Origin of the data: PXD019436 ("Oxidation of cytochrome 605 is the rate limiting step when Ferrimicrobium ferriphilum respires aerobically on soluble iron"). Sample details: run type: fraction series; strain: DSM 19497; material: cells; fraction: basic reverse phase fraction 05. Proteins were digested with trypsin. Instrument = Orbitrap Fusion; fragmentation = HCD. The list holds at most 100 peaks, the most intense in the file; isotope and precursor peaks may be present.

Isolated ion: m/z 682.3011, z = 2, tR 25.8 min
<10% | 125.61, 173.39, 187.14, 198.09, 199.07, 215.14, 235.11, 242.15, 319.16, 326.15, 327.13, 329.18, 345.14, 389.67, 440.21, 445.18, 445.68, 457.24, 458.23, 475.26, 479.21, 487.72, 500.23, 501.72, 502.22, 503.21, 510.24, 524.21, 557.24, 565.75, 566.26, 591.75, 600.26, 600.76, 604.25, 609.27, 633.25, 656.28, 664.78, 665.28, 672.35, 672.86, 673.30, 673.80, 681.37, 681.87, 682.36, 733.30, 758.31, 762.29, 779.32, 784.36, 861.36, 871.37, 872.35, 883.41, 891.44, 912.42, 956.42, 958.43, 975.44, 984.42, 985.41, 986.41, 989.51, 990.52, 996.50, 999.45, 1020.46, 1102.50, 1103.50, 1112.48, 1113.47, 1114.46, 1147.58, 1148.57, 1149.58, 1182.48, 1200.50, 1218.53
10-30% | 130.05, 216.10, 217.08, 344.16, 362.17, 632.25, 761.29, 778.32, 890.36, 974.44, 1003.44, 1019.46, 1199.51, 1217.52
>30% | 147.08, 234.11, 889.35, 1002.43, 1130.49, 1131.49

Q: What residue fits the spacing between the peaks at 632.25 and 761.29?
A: The step is 129.04; glutamate (E) has residue mass 129.04 and matches it.

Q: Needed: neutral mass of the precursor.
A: 1362.588 Da, which is the difference m/z − 1.00728 multiplied by 2.

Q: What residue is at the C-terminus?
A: It is glutamine (Q).

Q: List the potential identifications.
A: {"MSFHEEQLQSQ": "very strong, 99%"}

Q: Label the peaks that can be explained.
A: y1-NH3+ at 130.05 | y1+ at 147.08 | y2-H2O+ at 216.10 | y2-NH3+ at 217.08 | y2+ at 234.11 | y2+ 13C at 235.11 | int QL at 242.15 | int LQS at 329.18 | y3-H2O+ at 344.16 | y3-NH3+ at 345.14 | y3+ at 362.17 | b7++ at 445.18 | b7++ 13C at 445.68 | y4-H2O+ at 457.24 | y4-NH3+ at 458.23 | y4+ at 475.26 | int EEQL at 500.23 | b8++ at 501.72 | b8++ 13C at 502.22 | b4+ at 503.21 | int HEEQ at 524.21 | b9-NH3++ at 557.24 | b9++ at 565.75 | b9++ 13C at 566.26 | b10-H2O++ at 600.26 | b10-NH3++ at 600.76 | a5+ at 604.25 | b10++ at 609.27 | b5+ at 632.25 | b5+ 13C at 633.25 | parent-H2O++ at 673.30 | parent-H2O++ 13C at 673.80 | a6+ at 733.30 | b6+ at 761.29 | b6+ 13C at 762.29 | a7+ at 861.36 | b7+ at 889.35 | b7+ 13C at 890.36 | a8+ at 974.44 | a8+ 13C at 975.44 | b8-H2O+ at 984.42 | b8-NH3+ at 985.41 | b8-NH3+ 13C at 986.41 | b8+ at 1002.43 | b8+ 13C at 1003.44 | a9+ at 1102.50 | a9+ 13C at 1103.50 | b9-H2O+ at 1112.48 | b9-NH3+ at 1113.47 | b9-NH3+ 13C at 1114.46 | b9+ at 1130.49 | b9+ 13C at 1131.49 | b10-H2O+ at 1199.51 | b10-H2O+ 13C at 1200.50 | b10+ at 1217.52 | b10+ 13C at 1218.53

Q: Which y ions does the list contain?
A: y1, y2, y3 and y4.

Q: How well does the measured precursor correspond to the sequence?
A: The expected m/z is 682.3010, making the error +0.2 ppm.